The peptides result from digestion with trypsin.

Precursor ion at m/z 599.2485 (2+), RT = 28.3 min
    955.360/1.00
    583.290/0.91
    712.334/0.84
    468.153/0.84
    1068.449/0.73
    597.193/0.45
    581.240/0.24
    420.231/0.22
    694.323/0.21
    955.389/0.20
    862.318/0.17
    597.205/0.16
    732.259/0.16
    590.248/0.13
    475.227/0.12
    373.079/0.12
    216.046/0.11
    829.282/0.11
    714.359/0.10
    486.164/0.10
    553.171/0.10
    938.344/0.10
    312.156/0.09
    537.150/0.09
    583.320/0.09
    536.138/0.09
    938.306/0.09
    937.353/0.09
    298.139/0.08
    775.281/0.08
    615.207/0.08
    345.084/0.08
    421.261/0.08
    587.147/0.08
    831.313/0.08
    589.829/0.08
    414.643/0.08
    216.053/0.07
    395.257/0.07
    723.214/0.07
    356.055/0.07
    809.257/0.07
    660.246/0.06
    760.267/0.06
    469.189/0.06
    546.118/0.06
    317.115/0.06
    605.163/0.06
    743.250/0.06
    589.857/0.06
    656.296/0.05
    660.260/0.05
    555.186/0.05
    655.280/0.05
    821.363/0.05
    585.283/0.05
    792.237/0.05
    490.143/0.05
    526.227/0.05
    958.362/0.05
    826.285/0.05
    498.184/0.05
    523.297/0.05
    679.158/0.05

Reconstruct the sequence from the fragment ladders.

A neutral mass of 1196.482 Da follows from the precursor at m/z 599.2485 with charge 2+.

From the C-terminus, the y series, with water plus one proton (19.018) as its origin:
y? 420.231: +401.213 = a gap (residues unknown)
y? 583.290: +163.059 = Y
y? 712.334: +129.044 = E
y? 955.360: +243.026 = Y(+79.97)
y? 1068.449: +113.089 = L/I
Subtract the last y ion from the whole peptide (MH+): 129.04 = E

b ladder (N-terminus first), start = proton (1.007):
b? 486.164: +485.157 = a gap (residues unknown)
b? 615.207: +129.043 = E
b? 938.306: +323.099 = a gap consistent with C(+57.02) + Y
Difference between MH+ less water and the last b ion: 241.17 = a gap consistent with K + L/I

From b 938.306, y 420.231 and the neutral mass: 160.04 = C(+57.02)

That gives ELY(+79.97)EYC(+57.02)<gap 241.17>; these steps do not settle the rest. L is written for L/I.

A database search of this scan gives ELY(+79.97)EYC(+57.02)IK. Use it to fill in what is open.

IK weighs 241.179, for the gap of 241.17.
Whole peptide: calculated 1196.482 Da, measured 1196.482.

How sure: 99%
Peak assignments: y3 (420.231) | y4 (583.290) | y5 (712.334) | y6 (955.360) | y7 (1068.449) | b3 (486.164) | b4 (615.207) | b6 (938.306) | y5-H2O (694.323) | y6-H2O (937.353) | y6-NH3 (938.344) | b3-H2O (468.153) | b4-H2O (597.193) | b5-H2O (760.267) | p-H2O(2+) (590.248) | internal Y(+79.97)E-CO (345.084) | internal Y(+79.97)E (373.079)